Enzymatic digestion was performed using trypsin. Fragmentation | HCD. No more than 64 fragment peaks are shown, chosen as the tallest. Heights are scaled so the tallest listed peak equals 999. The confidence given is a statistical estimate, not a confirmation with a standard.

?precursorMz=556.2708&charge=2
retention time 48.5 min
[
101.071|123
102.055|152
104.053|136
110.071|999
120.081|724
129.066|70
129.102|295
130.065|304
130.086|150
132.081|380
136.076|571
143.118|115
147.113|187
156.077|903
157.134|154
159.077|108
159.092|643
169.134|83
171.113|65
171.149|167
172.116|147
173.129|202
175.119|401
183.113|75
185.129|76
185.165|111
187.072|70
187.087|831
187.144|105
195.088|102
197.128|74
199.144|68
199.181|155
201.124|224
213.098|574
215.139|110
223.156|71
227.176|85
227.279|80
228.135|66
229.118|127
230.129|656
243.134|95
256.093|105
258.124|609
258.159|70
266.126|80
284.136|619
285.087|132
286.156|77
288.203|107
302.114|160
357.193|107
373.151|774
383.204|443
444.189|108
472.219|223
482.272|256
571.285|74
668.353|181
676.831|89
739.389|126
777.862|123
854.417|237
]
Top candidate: AWDAWVVAGH, 99%
Molecular formula: C53H70N14O13
Monoisotopic mass: 1110.5247 Da
Matched intensity: 57%
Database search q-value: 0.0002
Peptide ends: one end was not made by the enzyme
Peak assignments: 101.071 is AG-CO internal, 110.071 is immonium H, 129.066 is AG internal, 143.118 is VA-CO internal, 156.077 is y1, 159.077 is DA-CO internal, 159.092 is immonium W, 171.113 is VA internal, 171.149 is VV-CO internal, 187.072 is DA internal, 195.088 is y2-H2O, 199.144 is VV internal, 213.098 is y2, 228.135 is VAG internal, 230.129 is a2, 258.124 is b2, 258.159 is WV-CO internal, 266.126 is y3-H2O, 284.136 is y3, 286.156 is WV internal, 302.114 is WD internal, 357.193 is AWV internal, 373.151 is b3, 383.204 is y4, 444.189 is b4, 472.219 is DAWV internal, 482.272 is y5, 668.353 is y6, 739.389 is y7, 854.417 is y8